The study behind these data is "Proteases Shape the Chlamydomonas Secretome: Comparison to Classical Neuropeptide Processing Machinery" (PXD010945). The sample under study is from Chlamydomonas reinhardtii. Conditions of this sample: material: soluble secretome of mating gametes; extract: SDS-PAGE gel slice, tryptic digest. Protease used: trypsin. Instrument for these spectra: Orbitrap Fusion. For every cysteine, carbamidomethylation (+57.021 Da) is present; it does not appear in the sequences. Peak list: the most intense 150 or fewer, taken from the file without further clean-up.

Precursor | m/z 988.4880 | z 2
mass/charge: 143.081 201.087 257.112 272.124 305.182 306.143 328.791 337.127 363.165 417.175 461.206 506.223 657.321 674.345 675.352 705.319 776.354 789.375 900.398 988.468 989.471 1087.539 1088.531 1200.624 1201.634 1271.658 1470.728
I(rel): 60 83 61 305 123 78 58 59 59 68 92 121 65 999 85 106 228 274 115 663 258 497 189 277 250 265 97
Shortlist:
1) AAEAYAQAIVAQDPNSATGK	90%
Modifications: none | Chemical formula: C84H134N24O31 | Calculated monoisotopic mass: 1974.9647 Da | Precursor mass error: -1.6 ppm | Matched intensity: 72% | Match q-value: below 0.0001 | Neutral mass: 1974.961 Da | Order taken from the database: A4-Y5, A6-Q7, V10-Q12, P14-A17, T18-K20
Peak annotations: {"143.081": "b2", "201.087": "internal AE", "272.124": "b3", "305.182": "y3", "306.143": "internal AYA", "363.165": "internal YAQ", "506.223": "b5", "657.321": "y7-17", "674.345": "y7", "675.352": "y7 iso1", "705.319": "b7", "776.354": "b8", "789.375": "y8", "900.398": "y9-17", "1087.539": "y11", "1200.624": "y12", "1201.634": "y12 iso1", "1271.658": "y13"}